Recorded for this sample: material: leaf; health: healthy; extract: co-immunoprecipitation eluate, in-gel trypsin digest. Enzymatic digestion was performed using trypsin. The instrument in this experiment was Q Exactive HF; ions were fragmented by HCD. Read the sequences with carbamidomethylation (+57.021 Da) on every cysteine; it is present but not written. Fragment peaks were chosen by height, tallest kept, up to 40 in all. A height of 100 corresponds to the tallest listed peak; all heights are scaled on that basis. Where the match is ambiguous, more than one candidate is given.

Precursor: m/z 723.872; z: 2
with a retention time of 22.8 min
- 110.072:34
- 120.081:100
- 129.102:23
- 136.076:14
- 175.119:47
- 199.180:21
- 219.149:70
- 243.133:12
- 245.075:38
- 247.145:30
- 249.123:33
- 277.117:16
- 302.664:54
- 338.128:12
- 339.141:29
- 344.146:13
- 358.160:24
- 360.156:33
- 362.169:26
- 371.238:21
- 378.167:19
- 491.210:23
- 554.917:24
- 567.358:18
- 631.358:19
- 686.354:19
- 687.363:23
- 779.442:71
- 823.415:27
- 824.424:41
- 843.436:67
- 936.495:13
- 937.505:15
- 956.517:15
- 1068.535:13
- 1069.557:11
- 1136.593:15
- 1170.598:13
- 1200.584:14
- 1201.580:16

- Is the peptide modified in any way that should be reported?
  Yes. Reportable: oxidation on M8.

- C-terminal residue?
  R = arginine.

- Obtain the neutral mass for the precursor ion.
  1445.729 Da; that is (m/z − 1.00728) times 2.

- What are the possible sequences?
  FVDELPDM(+15.99)PVLR (99%)

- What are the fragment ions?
  imm(F) 120.081; y1 175.119; a2 219.149; b2 247.145; int VDE 344.146; int DEL 358.160; b3 362.169; b4 491.210; y5-64 567.358; y5 631.358; y7-64 779.442; y7 843.436; y8 956.517; y9-17 1068.535; y10-64 1136.593; y10 1200.584; y10 M+1 1201.580

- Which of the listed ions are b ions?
  b2, b3 and b4.

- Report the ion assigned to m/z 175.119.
  m/z 175.119 = y1; the last residue (R), charge 1+.

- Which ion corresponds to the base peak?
  Assignment for m/z 120.081: imm(F), i.e. the immonium ion of phenylalanine.